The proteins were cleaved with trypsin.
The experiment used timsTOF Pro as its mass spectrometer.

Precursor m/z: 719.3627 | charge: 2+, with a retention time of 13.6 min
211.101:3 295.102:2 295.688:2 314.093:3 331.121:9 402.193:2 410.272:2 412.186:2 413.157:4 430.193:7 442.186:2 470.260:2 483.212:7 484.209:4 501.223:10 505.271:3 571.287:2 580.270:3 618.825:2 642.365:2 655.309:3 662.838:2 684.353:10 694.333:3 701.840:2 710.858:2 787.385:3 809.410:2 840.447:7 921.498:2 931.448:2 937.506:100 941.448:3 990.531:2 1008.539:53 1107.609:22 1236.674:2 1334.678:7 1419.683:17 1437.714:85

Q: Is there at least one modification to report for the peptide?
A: No, nothing to report.

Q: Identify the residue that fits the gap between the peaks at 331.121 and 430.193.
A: A gap of 99.072 fits valine (V), residue mass 99.068.

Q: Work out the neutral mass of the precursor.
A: With 1.00728 as the proton mass, (m/z − 1.00728) × 2 = 1436.711 Da.

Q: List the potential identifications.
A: NSEVAPGVLTEHGK
Confidence in the match: firm, 99%

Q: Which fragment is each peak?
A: b3-NH3 at 314.093, b3 at 331.121, a4 at 402.193, b4-H2O at 412.186, b4-NH3 at 413.157, b4 at 430.193, b5-H2O at 483.212, b5-NH3 at 484.209, b5 at 501.223, y5 at 571.287, b6-H2O at 580.270, y12^2 at 618.825, b7 at 655.309, y6 at 684.353, p-NH3^2 at 710.858, y8 at 840.447, y9 at 937.506, y10-H2O at 990.531, y10 at 1008.539, y11 at 1107.609, y12 at 1236.674